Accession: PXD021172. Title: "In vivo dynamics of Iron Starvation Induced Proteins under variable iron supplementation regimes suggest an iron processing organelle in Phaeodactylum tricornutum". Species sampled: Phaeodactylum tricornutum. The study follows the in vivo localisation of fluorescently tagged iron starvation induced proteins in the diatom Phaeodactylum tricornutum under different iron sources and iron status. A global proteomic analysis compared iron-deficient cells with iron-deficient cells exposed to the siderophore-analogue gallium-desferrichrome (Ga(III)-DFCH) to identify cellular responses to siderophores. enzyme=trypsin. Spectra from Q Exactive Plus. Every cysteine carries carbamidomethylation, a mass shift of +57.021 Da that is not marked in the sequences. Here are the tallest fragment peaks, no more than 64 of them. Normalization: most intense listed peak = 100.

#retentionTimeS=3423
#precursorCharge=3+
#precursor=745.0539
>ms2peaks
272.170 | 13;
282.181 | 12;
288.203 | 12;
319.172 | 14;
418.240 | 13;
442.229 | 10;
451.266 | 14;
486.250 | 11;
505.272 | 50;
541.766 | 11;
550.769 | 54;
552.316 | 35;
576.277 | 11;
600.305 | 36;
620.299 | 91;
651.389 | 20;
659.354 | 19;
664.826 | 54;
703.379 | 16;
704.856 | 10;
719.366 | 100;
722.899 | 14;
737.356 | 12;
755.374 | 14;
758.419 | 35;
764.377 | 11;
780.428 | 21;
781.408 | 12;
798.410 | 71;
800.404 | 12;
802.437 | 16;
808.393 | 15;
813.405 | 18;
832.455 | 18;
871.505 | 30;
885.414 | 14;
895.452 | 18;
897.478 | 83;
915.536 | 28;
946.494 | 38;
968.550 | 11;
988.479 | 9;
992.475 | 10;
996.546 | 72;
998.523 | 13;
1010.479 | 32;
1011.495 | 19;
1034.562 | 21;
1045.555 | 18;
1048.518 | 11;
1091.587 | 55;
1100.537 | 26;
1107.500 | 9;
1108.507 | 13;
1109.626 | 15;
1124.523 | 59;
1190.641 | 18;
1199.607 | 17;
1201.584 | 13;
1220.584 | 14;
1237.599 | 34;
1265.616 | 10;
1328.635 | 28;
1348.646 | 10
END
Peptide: LRLDQGDVVLNDDEVTYLR
Confidence: confident, 99%
Chemical formula: C96H157N27O34
Intensity explained: 32%
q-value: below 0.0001
Order taken from the database: L1-D7, E14-V15, L18-R19
Annotated peaks: 288.203 y2, 451.266 y3, 552.316 y4, 780.428 y6, 895.452 y7, 1010.479 y8, 1124.523 y9, 1237.599 y10, 798.410 b7, 897.478 b8, 996.546 b9, 1109.626 b10, 992.475 y8-H2O, 1107.500 y9-NH3, 1220.584 y10-NH3, 968.550 a9, 442.229 int(VLND)